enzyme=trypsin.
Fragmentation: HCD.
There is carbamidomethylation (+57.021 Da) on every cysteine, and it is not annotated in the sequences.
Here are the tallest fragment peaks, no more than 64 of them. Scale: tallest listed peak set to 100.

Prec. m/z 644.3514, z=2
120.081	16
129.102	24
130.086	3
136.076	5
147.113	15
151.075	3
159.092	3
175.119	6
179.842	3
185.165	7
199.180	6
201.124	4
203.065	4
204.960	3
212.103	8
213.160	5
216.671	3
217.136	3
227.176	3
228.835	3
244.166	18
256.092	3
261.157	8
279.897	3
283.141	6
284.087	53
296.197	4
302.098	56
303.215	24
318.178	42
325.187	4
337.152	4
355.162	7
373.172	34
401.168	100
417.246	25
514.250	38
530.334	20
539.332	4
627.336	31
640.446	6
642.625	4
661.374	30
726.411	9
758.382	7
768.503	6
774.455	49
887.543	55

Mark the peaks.
147.113 -> y1, 261.157 -> y2, 318.178 -> y3, 417.246 -> y4, 530.334 -> y5, 661.374 -> y6, 774.455 -> y7, 887.543 -> y8, 302.098 -> b3, 401.168 -> b4, 514.250 -> b5, 627.336 -> b6, 758.382 -> b7, 129.102 -> y1-H2O, 130.086 -> y1-NH3, 284.087 -> b3-H2O, 373.172 -> a4, 185.165 -> internal-VI-CO, 199.180 -> internal-II-CO, 203.065 -> internal-SD, 213.160 -> internal-VI, 227.176 -> internal-II

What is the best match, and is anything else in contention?
[Acetyl]-GSDVIIMLVGNK - almost certain, 99%

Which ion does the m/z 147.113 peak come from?
The peak at m/z 147.113 belongs to y1, i.e. the last residue (K), charge 1+.

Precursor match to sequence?
The error is -1.7 ppm, given a calculated m/z of 644.3525.